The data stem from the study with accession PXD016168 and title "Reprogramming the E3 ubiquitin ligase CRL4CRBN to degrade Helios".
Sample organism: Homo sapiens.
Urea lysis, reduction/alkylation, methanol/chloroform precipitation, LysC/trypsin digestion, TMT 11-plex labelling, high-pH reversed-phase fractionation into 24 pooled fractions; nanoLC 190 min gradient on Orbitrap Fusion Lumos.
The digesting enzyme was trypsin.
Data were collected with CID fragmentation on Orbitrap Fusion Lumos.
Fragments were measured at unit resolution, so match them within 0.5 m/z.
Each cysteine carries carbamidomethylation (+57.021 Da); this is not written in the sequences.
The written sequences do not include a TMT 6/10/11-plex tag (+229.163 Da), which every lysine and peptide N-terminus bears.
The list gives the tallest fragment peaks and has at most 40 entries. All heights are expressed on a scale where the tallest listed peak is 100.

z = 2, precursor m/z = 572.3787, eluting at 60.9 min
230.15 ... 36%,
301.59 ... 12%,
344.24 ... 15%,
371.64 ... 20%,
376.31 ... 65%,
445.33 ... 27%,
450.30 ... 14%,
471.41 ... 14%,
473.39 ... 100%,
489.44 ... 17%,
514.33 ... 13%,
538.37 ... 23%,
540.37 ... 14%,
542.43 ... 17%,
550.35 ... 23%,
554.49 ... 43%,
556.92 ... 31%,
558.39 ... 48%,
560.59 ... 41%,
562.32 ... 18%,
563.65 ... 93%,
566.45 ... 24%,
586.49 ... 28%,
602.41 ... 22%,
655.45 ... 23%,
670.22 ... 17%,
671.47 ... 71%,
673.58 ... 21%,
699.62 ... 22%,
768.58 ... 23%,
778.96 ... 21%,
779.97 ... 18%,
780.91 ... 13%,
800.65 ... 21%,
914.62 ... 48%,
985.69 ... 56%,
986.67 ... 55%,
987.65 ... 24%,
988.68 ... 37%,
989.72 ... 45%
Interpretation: SGAILPK
Reliability: tentative, 50%
Other contenders: ALGSLPK - speculative, 5%; another sequence or form - tentative, 45%
Another sequence also explains some of the peaks.
Marked peaks, taking the likeliest candidate:
* 473.39 = y2
* 563.65 = precursor-H2O 2+
* 671.47 = b5
* 376.31 = y1
* 558.39 = b4
* 586.49 = y3
* 445.33 = b3
* 768.58 = b6
* 699.62 = y4
* 540.37 = b4-H2O